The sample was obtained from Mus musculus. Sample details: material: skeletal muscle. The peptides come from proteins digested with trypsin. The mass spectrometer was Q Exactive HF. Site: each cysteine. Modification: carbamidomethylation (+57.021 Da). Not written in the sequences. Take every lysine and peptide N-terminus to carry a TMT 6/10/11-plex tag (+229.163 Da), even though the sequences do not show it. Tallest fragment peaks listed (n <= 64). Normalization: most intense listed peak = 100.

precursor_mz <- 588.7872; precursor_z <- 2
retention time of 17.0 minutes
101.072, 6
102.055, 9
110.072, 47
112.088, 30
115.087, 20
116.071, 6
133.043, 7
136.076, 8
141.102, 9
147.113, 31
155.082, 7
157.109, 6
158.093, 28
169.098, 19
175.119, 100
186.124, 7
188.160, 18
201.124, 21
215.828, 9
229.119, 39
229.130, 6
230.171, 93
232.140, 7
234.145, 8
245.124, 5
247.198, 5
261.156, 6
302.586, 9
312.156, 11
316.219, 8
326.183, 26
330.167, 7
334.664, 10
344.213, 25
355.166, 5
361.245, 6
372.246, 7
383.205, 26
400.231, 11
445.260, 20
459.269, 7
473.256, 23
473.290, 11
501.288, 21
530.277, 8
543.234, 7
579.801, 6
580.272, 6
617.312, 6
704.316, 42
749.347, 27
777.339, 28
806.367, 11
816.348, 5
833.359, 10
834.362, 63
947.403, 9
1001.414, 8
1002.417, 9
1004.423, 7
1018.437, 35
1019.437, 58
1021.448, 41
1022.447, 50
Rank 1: NEGSCGPAR
Confidence: almost certain, 99%
Molecular formula: C43[13C]4H78N15[15N]O17S; Share of listed intensity explained: 51%; Protein match: StAR-related lipid transfer protein 7, mitochondrial (Stard7, Q8R1R3); Protein positions: 361-369; Neutral mass: 1175.560 Da; Stretches of unproven order: P7-A8
Labelled peaks:
immonium E: 102.055
immonium R-NH3: 112.088
immonium C(cam): 133.043
y1-H2O: 157.109
y1-NH3: 158.093
y1: 175.119
y2-NH3: 229.130
intact tag: 230.171
a1: 316.219
y3-NH3: 326.183
b1: 344.213
y4-NH3: 383.205
y4: 400.231
a2: 445.260
b2: 473.256
b3: 530.277
y5-NH3: 543.234
precursor-NH3++: 580.272
b4: 617.312
y7: 704.316
a5: 749.347
b5: 777.339
a6: 806.367
b6-H2O: 816.348
y8: 833.359
b6: 834.362